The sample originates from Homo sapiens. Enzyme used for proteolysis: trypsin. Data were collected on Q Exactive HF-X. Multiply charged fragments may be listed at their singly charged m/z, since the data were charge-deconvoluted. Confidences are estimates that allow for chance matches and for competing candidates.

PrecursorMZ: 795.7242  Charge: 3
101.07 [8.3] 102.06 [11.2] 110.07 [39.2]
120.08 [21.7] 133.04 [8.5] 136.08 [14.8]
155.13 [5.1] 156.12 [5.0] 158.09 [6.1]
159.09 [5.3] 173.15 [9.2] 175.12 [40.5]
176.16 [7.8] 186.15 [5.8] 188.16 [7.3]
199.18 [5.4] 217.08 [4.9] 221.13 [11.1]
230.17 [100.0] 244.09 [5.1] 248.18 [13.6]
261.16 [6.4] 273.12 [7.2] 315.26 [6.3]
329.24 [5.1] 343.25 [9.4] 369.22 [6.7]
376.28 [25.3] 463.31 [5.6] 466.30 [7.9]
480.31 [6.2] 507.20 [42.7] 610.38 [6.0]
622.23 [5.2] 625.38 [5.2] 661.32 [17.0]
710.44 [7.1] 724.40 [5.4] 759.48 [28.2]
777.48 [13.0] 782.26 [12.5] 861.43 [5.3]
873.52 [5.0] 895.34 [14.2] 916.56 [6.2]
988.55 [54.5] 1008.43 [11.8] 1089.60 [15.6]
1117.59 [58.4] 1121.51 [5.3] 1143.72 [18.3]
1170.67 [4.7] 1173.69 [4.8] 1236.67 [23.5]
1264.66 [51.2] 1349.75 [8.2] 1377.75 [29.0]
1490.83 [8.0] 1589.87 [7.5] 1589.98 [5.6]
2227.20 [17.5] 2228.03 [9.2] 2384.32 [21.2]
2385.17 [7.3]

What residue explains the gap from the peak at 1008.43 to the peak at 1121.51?
For a gap of 113.08, the match is leucine or isoleucine (L/I), with residue mass 113.08.

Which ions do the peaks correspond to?
y1 +R 175.12 | y4 +GC[+57.0215]D 507.20 | y5 +D 622.23 | y6 +C[+57.0215] 782.26 | y7 +L 895.34 | y8 +L 1008.43 | y9 +L 1121.51 | b3 +[+229.1629]-K[+229.1629]GD 759.48 | b4 +N 873.52 | b5 +D 988.55 | b6 +E 1117.59 | b7 +F 1264.66 | b8 +L 1377.75 | b9 +L 1490.83 | y1-NH3 158.09 | y2-NH3 273.12 | y3-NH3 2+ 217.08 | a6 1089.60 | a7 1236.67 | a8 1349.75 | prec 2385.17 | int FL 261.16 | E immonium 102.06 | F immonium 120.08 | C(cam) immonium 133.04 | whole tag 230.17

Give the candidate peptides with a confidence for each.
[+229.1629]-K[+229.1629]GDNDEFLLLC[+57.0215]DGC[+57.0215]DR
Conf.: very strong
Alternative assignments: none

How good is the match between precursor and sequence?
We calculate m/z 795.7242, so the error is +0.1 ppm.

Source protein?
Bromodomain adjacent to zinc finger domain protein 2A (BAZ2A, Q9UIF9), residues 1684 to 1699.